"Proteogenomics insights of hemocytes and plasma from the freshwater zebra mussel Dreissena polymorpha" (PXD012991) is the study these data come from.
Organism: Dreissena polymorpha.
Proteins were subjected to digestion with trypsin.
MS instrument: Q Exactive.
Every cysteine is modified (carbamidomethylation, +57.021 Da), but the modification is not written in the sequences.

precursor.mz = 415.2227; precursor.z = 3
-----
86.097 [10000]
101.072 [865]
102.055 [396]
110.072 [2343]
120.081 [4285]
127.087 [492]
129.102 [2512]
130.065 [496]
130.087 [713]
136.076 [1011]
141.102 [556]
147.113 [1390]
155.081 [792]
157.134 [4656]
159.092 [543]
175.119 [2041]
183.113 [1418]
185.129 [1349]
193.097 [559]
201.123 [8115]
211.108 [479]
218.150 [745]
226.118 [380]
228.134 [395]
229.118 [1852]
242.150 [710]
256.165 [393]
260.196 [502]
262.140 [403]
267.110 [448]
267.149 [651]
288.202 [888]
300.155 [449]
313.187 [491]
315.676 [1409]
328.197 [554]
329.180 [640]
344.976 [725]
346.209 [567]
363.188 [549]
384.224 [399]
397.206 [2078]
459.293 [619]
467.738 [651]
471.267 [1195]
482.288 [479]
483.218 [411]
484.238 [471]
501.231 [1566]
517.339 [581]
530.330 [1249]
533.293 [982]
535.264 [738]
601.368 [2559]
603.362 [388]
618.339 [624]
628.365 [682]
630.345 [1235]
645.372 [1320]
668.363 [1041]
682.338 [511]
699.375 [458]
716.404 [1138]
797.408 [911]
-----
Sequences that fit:
1. KGEGEIPGLTDK: 99%
Mass error: +0.6 ppm
Intensity explained: 31%
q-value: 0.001
Protein's organism: Dreissena polymorpha
Marked peaks:
-----
86.097 [10000] <imm(L/I)>
101.072 [865] <n/a>
102.055 [396] <imm(E)>
110.072 [2343] <n/a>
120.081 [4285] <n/a>
127.087 [492] <n/a>
129.102 [2512] <y1-H2O>
130.065 [496] <n/a>
130.087 [713] <y1-NH3>
136.076 [1011] <n/a>
141.102 [556] <n/a>
147.113 [1390] <y1>
155.081 [792] <n/a>
157.134 [4656] <n/a>
159.092 [543] <n/a>
175.119 [2041] <n/a>
183.113 [1418] <n/a>
185.129 [1349] <n/a>
193.097 [559] <n/a>
201.123 [8115] <n/a>
211.108 [479] <n/a>
218.150 [745] <n/a>
226.118 [380] <n/a>
228.134 [395] <n/a>
229.118 [1852] <n/a>
242.150 [710] <n/a>
256.165 [393] <n/a>
260.196 [502] <n/a>
262.140 [403] <y2>
267.110 [448] <n/a>
267.149 [651] <y5 2+>
288.202 [888] <n/a>
300.155 [449] <int. GEI>
313.187 [491] <n/a>
315.676 [1409] <y6 2+>
328.197 [554] <n/a>
329.180 [640] <n/a>
344.976 [725] <n/a>
346.209 [567] <n/a>
363.188 [549] <y3>
384.224 [399] <n/a>
397.206 [2078] <int. GEIP>
459.293 [619] <n/a>
467.738 [651] <n/a>
471.267 [1195] <n/a>
482.288 [479] <n/a>
483.218 [411] <b5-H2O>
484.238 [471] <int. PGLTD>
501.231 [1566] <b5>
517.339 [581] <n/a>
530.330 [1249] <n/a>
533.293 [982] <y5>
535.264 [738] <n/a>
601.368 [2559] <n/a>
603.362 [388] <n/a>
618.339 [624] <n/a>
628.365 [682] <n/a>
630.345 [1235] <y6>
645.372 [1320] <n/a>
668.363 [1041] <n/a>
682.338 [511] <n/a>
699.375 [458] <n/a>
716.404 [1138] <n/a>
797.408 [911] <n/a>
-----